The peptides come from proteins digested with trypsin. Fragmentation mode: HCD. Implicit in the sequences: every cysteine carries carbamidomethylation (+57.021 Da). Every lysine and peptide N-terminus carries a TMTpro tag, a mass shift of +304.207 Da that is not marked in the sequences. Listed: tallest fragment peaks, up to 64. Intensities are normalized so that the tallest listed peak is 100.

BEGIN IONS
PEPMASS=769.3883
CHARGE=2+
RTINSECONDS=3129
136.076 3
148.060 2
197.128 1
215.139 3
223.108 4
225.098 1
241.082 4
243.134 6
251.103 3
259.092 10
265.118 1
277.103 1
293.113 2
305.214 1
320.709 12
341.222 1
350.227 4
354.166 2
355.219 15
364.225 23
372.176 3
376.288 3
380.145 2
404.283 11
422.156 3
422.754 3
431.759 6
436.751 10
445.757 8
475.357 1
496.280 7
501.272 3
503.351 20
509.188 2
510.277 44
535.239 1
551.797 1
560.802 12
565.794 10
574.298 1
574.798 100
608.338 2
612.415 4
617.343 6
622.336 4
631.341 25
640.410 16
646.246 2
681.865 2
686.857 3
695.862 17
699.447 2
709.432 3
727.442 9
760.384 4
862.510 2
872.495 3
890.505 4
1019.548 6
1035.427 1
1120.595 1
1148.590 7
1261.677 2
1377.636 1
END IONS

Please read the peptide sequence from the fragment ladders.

The precursor is at m/z 769.3883, its charge is 2+, and its neutral mass is 1536.762 Da.

The y series goes from the C-terminus, and its starting value is water plus a proton (19.018):
y1 148.060: +129.042 = E
y2 277.103: +129.043 = E
y? 1035.427: +758.324 = an unresolved gap
From the last y ion to the intact peptide (MH+): 502.34 = tentatively V + V, after taking off the terminal +304.21

b ladder (N-terminus first), start = proton (1.007):
b1 404.283: +403.276 = V with the terminal +304.21
b2 503.351: +99.068 = V
b3 640.410: +137.059 = H
b4 727.442: +87.032 = S
b5 890.505: +163.063 = Y
b6 1019.548: +129.043 = E
b7 1148.590: +129.042 = E
b8 1261.677: +113.087 = L/I
Subtracting water and the last b ion from MH+: 258.08 = tentatively E + E

VVHSYEELEE matches; calculated mass 1536.763 Da. The steps do not tell L from I, so the letters chosen there are not shown by the ladders.

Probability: 0.99
Identified fragments: 574.798 = b(7)^2 | 510.277 = b(6)^2 | 631.341 = b(8)^2 | 503.351 = b(2) | 695.862 = b(9)^2 | 640.410 = b(3) | 404.283 = b(1) | 259.092 = y(2)-H2O | 565.794 = b(7)-H2O^2 | 436.751 = b(5)-H2O^2 | 727.442 = b(4) | 445.757 = b(5)^2 | 1148.590 = b(7) | 1019.548 = b(6) | 243.134 = internal EL | 760.384 = precursor-H2O^2 | 890.505 = b(5) | 223.108 = internal SY-CO | 612.415 = a(3) | 622.336 = b(8)-H2O^2 | 215.139 = internal EL-CO | 136.076 = imm(Y) | 501.272 = b(6)-H2O^2 | 422.156 = internal YEE | 251.103 = internal SY | 372.176 = y(3)-H2O | 686.857 = b(9)-H2O^2 | 376.288 = a(1) | 872.495 = b(5)-H2O | 709.432 = b(4)-H2O | 509.188 = internal SYEE | 293.113 = internal YE | 1261.677 = b(8) | 380.145 = internal SYE | 699.447 = a(4) | 148.060 = y(1) | 862.510 = a(5) | 277.103 = y(2) | 1035.427 = y(8) | 225.098 = internal HS | 265.118 = internal YE-CO | 535.239 = internal YEEL | 475.357 = a(2) | 305.214 = tag ion | 1120.595 = a(7)